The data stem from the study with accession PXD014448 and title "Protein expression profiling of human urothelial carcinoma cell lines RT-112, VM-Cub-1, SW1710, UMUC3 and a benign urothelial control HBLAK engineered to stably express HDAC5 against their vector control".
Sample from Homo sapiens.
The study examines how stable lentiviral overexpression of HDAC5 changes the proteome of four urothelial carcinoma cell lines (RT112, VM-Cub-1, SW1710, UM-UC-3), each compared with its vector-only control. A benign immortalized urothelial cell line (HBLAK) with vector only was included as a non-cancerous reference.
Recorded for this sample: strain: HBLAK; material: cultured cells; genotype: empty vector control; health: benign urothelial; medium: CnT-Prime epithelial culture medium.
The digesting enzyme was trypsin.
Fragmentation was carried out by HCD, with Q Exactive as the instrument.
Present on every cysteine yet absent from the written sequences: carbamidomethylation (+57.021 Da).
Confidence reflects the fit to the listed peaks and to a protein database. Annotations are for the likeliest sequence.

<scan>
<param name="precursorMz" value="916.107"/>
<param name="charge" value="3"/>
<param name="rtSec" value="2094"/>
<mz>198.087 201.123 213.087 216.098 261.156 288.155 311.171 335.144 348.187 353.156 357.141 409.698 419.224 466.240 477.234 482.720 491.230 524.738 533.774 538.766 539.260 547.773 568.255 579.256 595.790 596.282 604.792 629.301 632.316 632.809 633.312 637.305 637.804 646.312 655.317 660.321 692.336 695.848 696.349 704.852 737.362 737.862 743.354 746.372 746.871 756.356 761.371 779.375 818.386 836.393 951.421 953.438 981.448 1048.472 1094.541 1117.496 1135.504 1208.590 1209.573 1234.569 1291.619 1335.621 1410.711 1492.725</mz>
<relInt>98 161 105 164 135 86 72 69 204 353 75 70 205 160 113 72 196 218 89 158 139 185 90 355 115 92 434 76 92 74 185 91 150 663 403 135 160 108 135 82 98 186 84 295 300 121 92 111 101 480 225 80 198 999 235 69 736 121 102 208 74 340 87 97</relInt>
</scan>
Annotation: {"y3 +GGK": 261.156, "y4 +S": 348.187, "b10": 1094.541, "b10^2+": 547.773, "b11 +N": 1208.590, "b11^2+": 604.792, "b12^2+ +T": 655.317, "b13 +T": 1410.711, "y16-NH3^2+": 818.386, "b10-H2O^2+": 538.766, "b10-NH3^2+": 539.260, "b11-H2O^2+": 595.790, "b11-NH3^2+": 596.282, "b12-H2O": 1291.619, "b12-H2O^2+": 646.312, "b23-H2O^2+": 1234.569, "int SVT": 288.155}
Possible identities:
* EYSARVSVTTNTTDSVSDEEKVSGGK, tentative